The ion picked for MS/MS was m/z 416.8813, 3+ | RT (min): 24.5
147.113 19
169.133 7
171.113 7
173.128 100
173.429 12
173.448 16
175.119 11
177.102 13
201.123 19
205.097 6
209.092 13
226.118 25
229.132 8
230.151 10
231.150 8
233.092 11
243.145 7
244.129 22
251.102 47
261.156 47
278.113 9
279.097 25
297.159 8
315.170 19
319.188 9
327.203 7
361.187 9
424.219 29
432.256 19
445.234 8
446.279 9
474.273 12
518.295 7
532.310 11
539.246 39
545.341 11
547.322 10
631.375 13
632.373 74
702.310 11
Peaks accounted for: 147.113 = y1; 261.156 = y2; 424.219 = y3; 539.246 = y4; 702.310 = y5; 230.151 = b2; 547.322 = b5; 243.145 = y2-H2O; 244.129 = y2-NH3; 446.279 = KIGF internal
First choice: TKIGFYDYNK
ID confidence: 99%
Elemental formula: C59H85N13O17 | Precursor error: +2.7 ppm | Matched intensity: 27% | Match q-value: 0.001 | From protein: 3-hydroxybutyryl-CoA dehydrogenase (hbd, P45364) | Residues: 272-281 | Order not fixed by the main ion series: T1-K2, I3-F5

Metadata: Sample from Clostridioides difficile 630. Experimental condition: strain: 630; material: cell lysate; extract: RNA-bait pull-down eluate (streptavidin beads). The peptides come from proteins digested with trypsin. These are HCD spectra acquired on Orbitrap Fusion.